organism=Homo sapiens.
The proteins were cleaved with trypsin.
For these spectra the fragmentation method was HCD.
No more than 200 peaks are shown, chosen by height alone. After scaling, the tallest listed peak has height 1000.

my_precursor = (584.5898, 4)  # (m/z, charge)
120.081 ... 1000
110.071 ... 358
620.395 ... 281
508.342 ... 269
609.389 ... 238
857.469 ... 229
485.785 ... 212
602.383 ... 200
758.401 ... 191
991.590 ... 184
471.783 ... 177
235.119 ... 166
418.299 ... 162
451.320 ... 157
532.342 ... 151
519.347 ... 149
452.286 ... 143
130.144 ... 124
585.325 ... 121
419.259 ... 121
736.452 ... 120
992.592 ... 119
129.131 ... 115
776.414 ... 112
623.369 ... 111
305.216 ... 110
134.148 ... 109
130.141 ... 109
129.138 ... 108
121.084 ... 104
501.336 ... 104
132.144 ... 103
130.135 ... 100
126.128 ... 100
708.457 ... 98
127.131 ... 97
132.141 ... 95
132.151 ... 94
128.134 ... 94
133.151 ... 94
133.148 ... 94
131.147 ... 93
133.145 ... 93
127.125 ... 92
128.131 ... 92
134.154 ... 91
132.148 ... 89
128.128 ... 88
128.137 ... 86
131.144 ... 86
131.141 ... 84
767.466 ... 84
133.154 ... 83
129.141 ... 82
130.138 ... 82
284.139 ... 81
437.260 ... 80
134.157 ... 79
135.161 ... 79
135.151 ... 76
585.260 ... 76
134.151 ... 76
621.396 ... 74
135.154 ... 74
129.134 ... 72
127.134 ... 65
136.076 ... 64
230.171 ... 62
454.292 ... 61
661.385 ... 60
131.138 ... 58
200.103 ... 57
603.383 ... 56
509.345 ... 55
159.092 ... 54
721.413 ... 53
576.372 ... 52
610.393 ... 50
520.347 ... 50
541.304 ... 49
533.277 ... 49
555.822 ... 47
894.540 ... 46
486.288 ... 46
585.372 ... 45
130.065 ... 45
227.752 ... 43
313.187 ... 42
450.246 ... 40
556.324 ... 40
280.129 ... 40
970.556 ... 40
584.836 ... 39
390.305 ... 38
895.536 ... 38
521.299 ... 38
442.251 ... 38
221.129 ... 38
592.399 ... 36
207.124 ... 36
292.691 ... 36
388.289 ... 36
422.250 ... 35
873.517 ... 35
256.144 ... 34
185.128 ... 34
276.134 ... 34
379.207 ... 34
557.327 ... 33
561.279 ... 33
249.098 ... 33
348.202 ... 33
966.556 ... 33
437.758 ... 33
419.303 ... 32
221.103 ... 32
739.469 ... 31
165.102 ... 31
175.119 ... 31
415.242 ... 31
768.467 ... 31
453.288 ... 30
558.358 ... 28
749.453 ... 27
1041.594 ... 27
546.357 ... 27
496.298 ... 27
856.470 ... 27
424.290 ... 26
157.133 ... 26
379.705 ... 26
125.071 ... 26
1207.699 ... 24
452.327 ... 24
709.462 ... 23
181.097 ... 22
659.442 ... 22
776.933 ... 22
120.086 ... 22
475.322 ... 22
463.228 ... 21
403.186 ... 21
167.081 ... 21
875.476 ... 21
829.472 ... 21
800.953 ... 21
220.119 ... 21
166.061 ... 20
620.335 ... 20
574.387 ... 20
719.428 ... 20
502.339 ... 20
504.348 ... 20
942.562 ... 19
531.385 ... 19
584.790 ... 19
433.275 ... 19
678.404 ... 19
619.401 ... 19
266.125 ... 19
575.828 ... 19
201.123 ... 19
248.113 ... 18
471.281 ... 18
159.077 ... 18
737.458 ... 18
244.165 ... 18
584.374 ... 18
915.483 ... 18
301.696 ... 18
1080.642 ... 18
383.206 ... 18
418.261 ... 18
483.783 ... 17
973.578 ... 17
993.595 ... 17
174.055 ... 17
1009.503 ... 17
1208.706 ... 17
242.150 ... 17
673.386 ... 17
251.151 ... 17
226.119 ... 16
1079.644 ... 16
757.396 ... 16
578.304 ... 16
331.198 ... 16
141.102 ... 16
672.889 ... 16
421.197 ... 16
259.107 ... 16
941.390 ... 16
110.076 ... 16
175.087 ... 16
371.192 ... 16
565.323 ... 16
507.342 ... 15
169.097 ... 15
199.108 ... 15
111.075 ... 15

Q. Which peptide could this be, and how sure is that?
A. {"[TMTpro]-LTTFQALQHPWVTGK[TMTpro]": "99%"}

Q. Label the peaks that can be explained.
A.
* 451.320 = y1 +K[TMTpro]
* 508.342 = y2 +G
* 609.389 = y3 +T
* 708.457 = y4 +V
* 894.540 = y5 +W
* 991.590 = y6 +P
* 496.298 = y6²⁺
* 418.299 = b1 +[TMTpro]-L
* 519.347 = b2 +T
* 620.395 = b3 +T
* 767.466 = b4 +F
* 966.556 = b6 +QA
* 1079.644 = b7 +L
* 1207.699 = b8 +Q
* 672.889 = b9²⁺ +H
* 721.413 = b10²⁺ +P
* 973.578 = y6-H2O
* 555.822 = y7-H2O²⁺
* 501.336 = b2-H2O
* 602.383 = b3-H2O
* 749.453 = b4-H2O
* 390.305 = a1
* 592.399 = a3
* 739.469 = a4
* 157.133 = int(AL-CO)
* 159.077 = int(TG)
* 185.128 = int(AL)
* 200.103 = int(QA)
* 201.123 = int(VT)
* 207.124 = int(HP-CO)
* 235.119 = int(HP)
* 242.150 = int(LQ)
* 256.144 = int(PW-CO)
* 266.125 = int(QH)
* 276.134 = int(FQ)
* 284.139 = int(PW)
* 313.187 = int(QAL)
* 379.207 = int(LQH)
* 383.206 = int(PWV)
* 421.197 = int(HPW)
* 450.246 = int(ALQH)
* 110.071 = imm H
* 120.081 = imm F
* 159.092 = imm W
* 305.216 = cleaved tag
* 126.128 = tag reporter
* 127.125 = tag reporter
* 127.131 = tag reporter
* 127.134 = tag reporter
* 128.128 = tag reporter
* 128.131 = tag reporter
* 128.134 = tag reporter
* 128.137 = tag reporter
* 129.131 = tag reporter
* 129.134 = tag reporter
* 129.138 = tag reporter
* 129.141 = tag reporter
* 130.135 = tag reporter
* 130.138 = tag reporter
* 130.141 = tag reporter
* 130.144 = tag reporter
* 131.138 = tag reporter
* 131.141 = tag reporter
* 131.144 = tag reporter
* 131.147 = tag reporter
* 132.141 = tag reporter
* 132.144 = tag reporter
* 132.148 = tag reporter
* 132.151 = tag reporter
* 133.145 = tag reporter
* 133.148 = tag reporter
* 133.151 = tag reporter
* 133.154 = tag reporter
* 134.148 = tag reporter
* 134.151 = tag reporter
* 134.154 = tag reporter
* 134.157 = tag reporter
* 135.151 = tag reporter
* 135.154 = tag reporter
* 135.161 = tag reporter
* 111.075 = imm H 13C
* 121.084 = imm F 13C
* 419.303 = b1 13C
* 452.327 = y1 13C
* 502.339 = b2-H2O 13C
* 509.345 = y2 13C
* 520.347 = b2 13C
* 556.324 = y7-H2O²⁺ 13C
* 603.383 = b3-H2O 13C
* 610.393 = y3 13C
* 621.396 = b3 13C
* 673.386 = b9²⁺ 13C
* 709.462 = y4 13C
* 768.467 = b4 13C
* 895.536 = y5 13C
* 992.592 = y6 13C
* 993.595 = y6 13C2
* 1080.642 = b7 13C
* 1208.706 = b8 13C